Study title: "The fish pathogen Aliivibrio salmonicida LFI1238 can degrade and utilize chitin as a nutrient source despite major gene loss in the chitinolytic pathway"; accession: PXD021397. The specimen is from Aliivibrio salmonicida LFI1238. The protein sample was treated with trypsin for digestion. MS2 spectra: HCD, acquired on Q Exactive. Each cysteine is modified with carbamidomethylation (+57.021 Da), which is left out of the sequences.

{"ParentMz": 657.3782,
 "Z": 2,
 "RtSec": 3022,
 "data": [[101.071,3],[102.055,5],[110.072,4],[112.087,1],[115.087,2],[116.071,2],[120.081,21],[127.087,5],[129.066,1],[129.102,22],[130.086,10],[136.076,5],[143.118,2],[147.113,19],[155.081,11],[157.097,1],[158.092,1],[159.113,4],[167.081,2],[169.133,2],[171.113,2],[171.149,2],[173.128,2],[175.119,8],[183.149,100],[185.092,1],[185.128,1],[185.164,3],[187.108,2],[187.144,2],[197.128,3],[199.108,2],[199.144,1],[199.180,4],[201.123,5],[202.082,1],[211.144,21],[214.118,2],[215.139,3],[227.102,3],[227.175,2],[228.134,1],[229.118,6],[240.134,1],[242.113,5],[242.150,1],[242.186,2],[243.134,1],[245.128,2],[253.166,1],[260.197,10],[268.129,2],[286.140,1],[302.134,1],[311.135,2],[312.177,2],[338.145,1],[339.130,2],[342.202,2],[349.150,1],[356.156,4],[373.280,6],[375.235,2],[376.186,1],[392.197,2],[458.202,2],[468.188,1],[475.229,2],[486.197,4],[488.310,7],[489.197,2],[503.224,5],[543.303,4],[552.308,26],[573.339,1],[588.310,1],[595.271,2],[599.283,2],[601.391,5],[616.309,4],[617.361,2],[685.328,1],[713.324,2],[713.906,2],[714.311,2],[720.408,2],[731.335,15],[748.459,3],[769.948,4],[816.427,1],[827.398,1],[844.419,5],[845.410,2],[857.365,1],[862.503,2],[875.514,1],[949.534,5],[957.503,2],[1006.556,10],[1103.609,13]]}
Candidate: PIPGSNFIDILK, near certain
Intensity explained: 69%; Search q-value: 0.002; Protein match: Succinate--CoA ligase [ADP-forming] subunit alpha (sucD, B6EHV7); Protein positions: 182-193; Organism: Aliivibrio salmonicida; Observed mass: 1312.742 Da; Peptide ends: one end was not made by the enzyme; Order not fixed by the main ion series: P1-I2
Identified fragments: 120.08 [Imm-F]; 127.09 [PG-CO internal]; 129.10 [y1-H2O]; 130.09 [y1-NH3]; 147.11 [y1]; 155.08 [PG internal]; 183.15 [a2]; 199.18 [IL-CO internal]; 201.12 [ID-CO internal]; 202.08 [SN internal]; 211.14 [b2]; 227.18 [IL internal]; 229.12 [ID internal]; 242.11 [PGS internal]; 242.19 [y2-H2O]; 260.20 [y2]; 342.20 [IDI internal]; 349.15 [SNF internal]; 356.16 [PGSN internal]; 373.28 [y3]; 376.19 [FID internal]; 488.31 [y4]; 503.22 [PGSNF internal]; 543.30 [y10-H2O++]; 552.31 [y10++]; 601.39 [y5]; 616.31 [PGSNFI internal]; 748.46 [y6]; 862.50 [y7]; 949.53 [y8]; 1006.56 [y9]; 1103.61 [y10]